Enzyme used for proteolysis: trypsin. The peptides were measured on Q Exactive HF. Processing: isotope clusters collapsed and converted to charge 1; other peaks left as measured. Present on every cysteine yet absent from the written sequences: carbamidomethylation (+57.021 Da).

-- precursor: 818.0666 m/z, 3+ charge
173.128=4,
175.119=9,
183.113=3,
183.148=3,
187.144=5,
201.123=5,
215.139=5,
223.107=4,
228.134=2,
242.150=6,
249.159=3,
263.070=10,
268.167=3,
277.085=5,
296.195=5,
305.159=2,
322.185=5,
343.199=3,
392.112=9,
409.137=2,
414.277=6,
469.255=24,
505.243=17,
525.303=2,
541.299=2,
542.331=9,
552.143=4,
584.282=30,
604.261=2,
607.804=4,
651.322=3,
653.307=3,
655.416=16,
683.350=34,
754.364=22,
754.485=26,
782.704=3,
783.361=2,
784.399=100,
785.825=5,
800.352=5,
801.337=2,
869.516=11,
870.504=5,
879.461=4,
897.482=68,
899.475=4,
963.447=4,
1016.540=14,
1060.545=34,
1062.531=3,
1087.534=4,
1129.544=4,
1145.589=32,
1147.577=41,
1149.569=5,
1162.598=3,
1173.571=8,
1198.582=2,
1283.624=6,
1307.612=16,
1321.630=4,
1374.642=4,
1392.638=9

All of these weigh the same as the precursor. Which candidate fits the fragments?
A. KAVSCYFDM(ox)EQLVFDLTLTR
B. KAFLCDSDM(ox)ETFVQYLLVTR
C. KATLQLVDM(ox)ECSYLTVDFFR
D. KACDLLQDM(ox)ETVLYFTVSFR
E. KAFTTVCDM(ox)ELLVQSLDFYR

Best fit: C
Counting the matched b and y ions gives 1 for A, 1 for B, 19 for C, 2 for D and 1 for E.

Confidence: confident
Ion assignments: {"784.399": "y6", "897.482": "y7", "1147.577": "y9", "1060.545": "y8", "683.350": "y5", "1145.589": "b10", "584.282": "y4", "754.485": "b7", "469.255": "y3", "1307.612": "y10", "655.416": "b6", "1016.540": "b9", "869.516": "b8", "263.070": "int DM(ox)", "1392.638": "b12", "392.112": "int DM(ox)E", "175.119": "y1", "542.331": "b5", "414.277": "b4", "242.150": "int LQ", "187.144": "int TL-CO", "215.139": "int TL", "201.123": "int TV", "277.085": "int M(ox)E", "322.185": "y2", "1374.642": "b12-H2O", "173.128": "int TV-CO", "552.143": "int DM(ox)EC", "879.461": "y7-H2O", "183.113": "b2-NH3", "343.199": "int TLQ", "653.307": "b11++", "525.303": "b5-NH3", "305.159": "y2-NH3"}